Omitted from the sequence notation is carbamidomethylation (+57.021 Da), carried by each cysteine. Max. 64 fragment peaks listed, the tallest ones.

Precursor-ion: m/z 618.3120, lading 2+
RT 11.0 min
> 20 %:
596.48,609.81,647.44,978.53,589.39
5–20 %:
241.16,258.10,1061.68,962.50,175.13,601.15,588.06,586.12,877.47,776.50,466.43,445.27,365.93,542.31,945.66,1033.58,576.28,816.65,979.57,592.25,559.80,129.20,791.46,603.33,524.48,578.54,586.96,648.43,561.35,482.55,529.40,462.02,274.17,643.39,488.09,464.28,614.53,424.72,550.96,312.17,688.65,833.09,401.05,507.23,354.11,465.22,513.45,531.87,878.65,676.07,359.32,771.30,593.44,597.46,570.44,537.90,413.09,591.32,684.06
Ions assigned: 175.13 is y1 | 274.17 is y2 | 445.27 is y4 | 576.28 is y5 | 647.44 is y6 | 776.50 is y7 | 877.47 is y8 | 978.53 is y9 | 258.10 is b2 | 359.32 is b3 | 589.39 is b5 | 791.46 is b7 | 962.50 is b9 | 1061.68 is b10 | 241.16 is b2-17 | 643.39 is b6-17 | 561.35 is a5 | 1033.58 is a10 | 648.43 is y6 M+1 | 878.65 is y8 M+1 | 979.57 is y9 M+1
Possible peptides:
#1 TRTTEAMGNVR (prob. 0.99)
Modifications: none; Elemental formula: C48H86N18O18S; Error: +0.5 ppm; Bonds covered: 8 of 10; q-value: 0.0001; Residues whose order the peaks leave open: T1-R2, G8-N9

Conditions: The specimen is from Methylorubrum extorquens PA1. Sample conditions: strain: PA1; material: bacterial cells. The digestion used trypsin. The fragmentation method was HCD, and the measurements were made on Orbitrap Fusion. The fragment scans are low resolution (about ±0.5 m/z).